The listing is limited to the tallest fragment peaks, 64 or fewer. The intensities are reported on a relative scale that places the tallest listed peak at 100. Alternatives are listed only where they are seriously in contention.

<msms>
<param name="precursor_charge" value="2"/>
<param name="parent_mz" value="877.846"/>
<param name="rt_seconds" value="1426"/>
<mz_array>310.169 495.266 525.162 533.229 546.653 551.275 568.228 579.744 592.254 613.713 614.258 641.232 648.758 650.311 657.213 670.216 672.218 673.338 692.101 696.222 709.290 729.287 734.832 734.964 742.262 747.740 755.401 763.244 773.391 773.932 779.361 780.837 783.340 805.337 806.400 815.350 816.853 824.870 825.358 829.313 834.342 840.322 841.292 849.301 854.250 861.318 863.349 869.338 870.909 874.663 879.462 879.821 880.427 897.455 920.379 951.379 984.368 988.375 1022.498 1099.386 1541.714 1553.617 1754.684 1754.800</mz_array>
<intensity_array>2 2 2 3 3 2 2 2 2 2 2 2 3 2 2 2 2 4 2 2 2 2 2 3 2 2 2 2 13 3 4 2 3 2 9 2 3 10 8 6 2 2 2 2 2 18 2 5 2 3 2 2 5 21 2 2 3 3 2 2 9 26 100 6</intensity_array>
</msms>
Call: SNPC(cam)HC(cam)DIDC(cam)VSYK
Confidence: 0.90
Chemical formula: C70H107N21O26S3 | Cleavages seen: 4 of 13
Annotated peaks: precursor+ (1754.684); y12+ (1553.617); precursor-NH3++ (869.338); b8+ (984.368); y13++ (834.342); b9+ (1099.386); b7-NH3+ (854.250)

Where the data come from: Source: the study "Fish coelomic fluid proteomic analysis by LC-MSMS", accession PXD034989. The protease used was trypsin. Tandem mass spectra were obtained on timsTOF Pro.